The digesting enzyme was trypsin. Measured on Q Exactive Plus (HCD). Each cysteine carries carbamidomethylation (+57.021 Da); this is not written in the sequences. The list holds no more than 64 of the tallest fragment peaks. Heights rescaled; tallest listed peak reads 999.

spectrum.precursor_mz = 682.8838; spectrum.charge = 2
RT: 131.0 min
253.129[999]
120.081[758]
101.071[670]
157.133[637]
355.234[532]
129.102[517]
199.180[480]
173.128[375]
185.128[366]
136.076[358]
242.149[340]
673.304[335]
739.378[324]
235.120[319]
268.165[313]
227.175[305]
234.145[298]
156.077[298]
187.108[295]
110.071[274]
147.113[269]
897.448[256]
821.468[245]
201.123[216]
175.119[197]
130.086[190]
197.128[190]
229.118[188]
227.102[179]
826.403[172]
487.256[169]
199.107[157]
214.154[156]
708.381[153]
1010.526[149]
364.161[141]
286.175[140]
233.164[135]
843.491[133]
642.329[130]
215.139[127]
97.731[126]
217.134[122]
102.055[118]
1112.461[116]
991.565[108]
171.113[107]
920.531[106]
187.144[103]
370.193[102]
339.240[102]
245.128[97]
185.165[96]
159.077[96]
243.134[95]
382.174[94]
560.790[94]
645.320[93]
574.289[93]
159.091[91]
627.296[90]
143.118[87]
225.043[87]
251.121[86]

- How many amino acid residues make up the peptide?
  It has 12 residues.

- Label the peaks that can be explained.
  156.077 is y1+ +H | 253.129 is y2+ +P | 382.174 is y3+ +E | 642.329 is y5+ +FL | 739.378 is y6+ +P | 370.193 is y6++ | 826.403 is y7+ +S | 897.448 is y8+ +A | 1010.526 is y9+ +I | 227.175 is b2+ +LL | 355.234 is b3+ +Q | 235.120 is y2-H2O+ | 364.161 is y3-H2O+ | 560.790 is y10-H2O++ | 199.180 is a2+ | 487.256 is internal-PFLE | 101.071 is imm(Q) | 102.055 is imm(E) | 110.071 is imm(H) | 120.081 is imm(F)

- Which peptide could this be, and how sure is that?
  LLQIASPFLEPH
Assignment confidence: secure
Competing matches: none